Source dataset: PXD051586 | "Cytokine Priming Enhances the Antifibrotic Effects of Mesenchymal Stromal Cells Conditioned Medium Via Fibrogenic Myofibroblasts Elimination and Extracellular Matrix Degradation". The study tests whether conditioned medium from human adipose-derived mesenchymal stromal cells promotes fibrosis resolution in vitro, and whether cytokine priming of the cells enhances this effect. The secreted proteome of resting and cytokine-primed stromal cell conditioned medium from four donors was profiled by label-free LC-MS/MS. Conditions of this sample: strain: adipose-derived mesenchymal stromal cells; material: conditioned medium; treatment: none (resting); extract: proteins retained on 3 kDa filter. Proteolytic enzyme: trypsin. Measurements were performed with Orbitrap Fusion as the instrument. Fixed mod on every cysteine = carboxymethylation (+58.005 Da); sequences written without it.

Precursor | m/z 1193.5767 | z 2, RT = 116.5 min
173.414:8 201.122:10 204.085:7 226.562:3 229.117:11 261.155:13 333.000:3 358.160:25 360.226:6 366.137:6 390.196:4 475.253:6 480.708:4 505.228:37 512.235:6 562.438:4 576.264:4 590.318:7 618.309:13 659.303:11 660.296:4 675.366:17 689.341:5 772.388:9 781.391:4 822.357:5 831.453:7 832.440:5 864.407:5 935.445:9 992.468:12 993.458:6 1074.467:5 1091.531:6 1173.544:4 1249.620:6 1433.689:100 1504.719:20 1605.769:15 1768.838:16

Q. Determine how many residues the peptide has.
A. 23 residues long.

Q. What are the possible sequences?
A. DIEFIYTAPSSAVCGVSLDVGGK - 99%

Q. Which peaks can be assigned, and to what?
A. a2 = 201.122 | b2 = 229.117 | y3 = 261.155 | b3 = 358.160 | y4 = 360.226 | y5 = 475.253 | b4 = 505.228 | a5 = 590.318 | b5 = 618.309 | y7 = 675.366 | y9 = 831.453 | b7-H2O = 864.407 | b8-H2O = 935.445 | y10 = 992.468 | y11 = 1091.531 | y13 = 1249.620 | y15 = 1433.689 | y16 = 1504.719 | y17 = 1605.769 | y18 = 1768.838